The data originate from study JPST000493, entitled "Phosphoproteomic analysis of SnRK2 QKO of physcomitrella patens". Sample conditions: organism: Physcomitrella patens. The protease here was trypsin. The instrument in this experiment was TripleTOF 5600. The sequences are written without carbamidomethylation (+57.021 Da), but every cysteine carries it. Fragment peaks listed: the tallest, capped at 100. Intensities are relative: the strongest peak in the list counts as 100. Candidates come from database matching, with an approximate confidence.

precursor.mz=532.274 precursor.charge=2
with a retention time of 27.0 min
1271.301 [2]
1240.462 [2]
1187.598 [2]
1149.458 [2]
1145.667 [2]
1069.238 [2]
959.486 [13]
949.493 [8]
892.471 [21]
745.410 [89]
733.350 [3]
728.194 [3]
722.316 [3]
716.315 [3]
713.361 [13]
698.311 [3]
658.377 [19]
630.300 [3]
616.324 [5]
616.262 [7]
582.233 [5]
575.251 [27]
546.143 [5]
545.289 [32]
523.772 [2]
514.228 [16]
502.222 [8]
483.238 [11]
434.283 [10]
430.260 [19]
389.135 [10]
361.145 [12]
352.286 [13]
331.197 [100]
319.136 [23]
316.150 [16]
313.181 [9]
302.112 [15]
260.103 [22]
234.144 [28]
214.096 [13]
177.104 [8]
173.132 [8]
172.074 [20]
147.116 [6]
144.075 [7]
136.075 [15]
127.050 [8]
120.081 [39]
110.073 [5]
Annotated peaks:
- 331.197: y3
- 545.289: y5
- 234.144: y2
- 430.260: y4
- 136.075: Y immonium
- 313.181: y3-H2O
- 502.222: b5-NH3
- 616.262: b6-H2O
- 616.324: y6
- 716.315: b7-NH3
- 733.350: b7
ID: ANYVADVPSK - 0.98
PTMs: none
Chemical formula: C47H74N12O16
Bonds covered: 5 of 9
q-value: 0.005
Residues the ladder does not order: A1-V4, S9-K10